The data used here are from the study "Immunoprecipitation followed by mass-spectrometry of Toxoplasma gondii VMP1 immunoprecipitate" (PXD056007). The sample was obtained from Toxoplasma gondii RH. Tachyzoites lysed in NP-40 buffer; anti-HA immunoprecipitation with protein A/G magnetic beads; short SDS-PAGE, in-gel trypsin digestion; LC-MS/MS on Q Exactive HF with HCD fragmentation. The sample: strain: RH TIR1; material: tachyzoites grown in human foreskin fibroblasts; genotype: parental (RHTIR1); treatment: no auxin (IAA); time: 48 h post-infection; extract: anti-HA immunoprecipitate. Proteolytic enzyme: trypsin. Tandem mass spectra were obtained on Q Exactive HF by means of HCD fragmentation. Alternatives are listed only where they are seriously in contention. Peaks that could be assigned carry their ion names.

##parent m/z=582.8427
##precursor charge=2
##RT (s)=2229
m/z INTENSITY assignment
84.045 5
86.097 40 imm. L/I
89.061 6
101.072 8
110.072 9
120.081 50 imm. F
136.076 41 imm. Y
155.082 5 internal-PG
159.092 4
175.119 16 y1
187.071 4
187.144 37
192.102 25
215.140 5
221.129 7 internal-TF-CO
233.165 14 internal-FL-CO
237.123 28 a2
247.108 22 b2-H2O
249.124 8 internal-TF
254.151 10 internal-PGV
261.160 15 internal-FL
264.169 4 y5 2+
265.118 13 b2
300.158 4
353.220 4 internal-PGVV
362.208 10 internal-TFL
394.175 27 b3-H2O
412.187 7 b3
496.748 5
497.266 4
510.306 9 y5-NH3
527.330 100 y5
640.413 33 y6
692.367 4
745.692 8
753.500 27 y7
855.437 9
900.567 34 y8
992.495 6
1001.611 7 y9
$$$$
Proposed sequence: YTFLLPGVVR (prob. 0.99)
Modifications: none
Calculated monoisotopic mass: 1163.6703 Da
Error: +0.5 ppm
Share of listed intensity explained: 79%
Cleavages seen: 6 of 9
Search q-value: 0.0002